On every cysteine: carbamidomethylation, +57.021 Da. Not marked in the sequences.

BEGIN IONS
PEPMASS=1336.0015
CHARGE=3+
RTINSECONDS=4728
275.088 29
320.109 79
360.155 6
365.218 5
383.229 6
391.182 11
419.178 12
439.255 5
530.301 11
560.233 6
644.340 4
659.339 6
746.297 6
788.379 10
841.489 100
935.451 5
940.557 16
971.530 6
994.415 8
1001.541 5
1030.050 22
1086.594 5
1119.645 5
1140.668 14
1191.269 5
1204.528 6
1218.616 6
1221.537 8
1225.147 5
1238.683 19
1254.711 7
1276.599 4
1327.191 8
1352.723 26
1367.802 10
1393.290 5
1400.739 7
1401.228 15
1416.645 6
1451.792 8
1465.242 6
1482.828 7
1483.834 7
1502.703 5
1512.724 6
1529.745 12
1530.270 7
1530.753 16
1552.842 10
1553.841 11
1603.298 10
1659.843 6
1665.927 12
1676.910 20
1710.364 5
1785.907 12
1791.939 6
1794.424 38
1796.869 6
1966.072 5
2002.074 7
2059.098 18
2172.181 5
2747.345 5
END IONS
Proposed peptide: GMMVPATLFEEFGFNYIGPIDGHDLNSLVPTLQNIR (very strong)
Mods: none
Monoisotopic mass: 4004.9805 Da
Precursor mass error: +0.5 ppm
Matched intensity: 60%
Neutral mass: 4004.983 Da
Fragment annotation: y4 at 530.301; y7 at 841.489; y8 at 940.557; y10 at 1140.668; y11 at 1254.711; y12 at 1367.802; y13 at 1482.828; y15 at 1676.910; y16 at 1791.939; y18 at 2002.074; y18++ at 1001.541; y19 at 2059.098; y19++ at 1030.050; y20 at 2172.181; y20++ at 1086.594; y22++ at 1225.147; y24++ at 1327.191; y26++ at 1465.242; y28++ at 1603.298; y29++ at 1659.843; y30++ at 1710.364; y32++ at 1794.424; b3 at 320.109; b4 at 419.178; y32-NH3++ at 1785.907; a4 at 391.182; internal-PATL at 383.229; internal-PATLFE at 659.339; y13 isotope at 1483.834

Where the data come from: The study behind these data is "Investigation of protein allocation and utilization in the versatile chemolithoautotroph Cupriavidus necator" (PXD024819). organism=Cupriavidus necator H16. The sample: strain: H16 (DSM 428); genome: GCA_000009285.2; material: whole cells; setting: chemostat steady state; medium: minimal medium, ammonium limitation (fructose carbon source); dilution rate: 0.25 per hour. enzyme=trypsin. Spectra were recorded on Q Exactive HF using HCD fragmentation.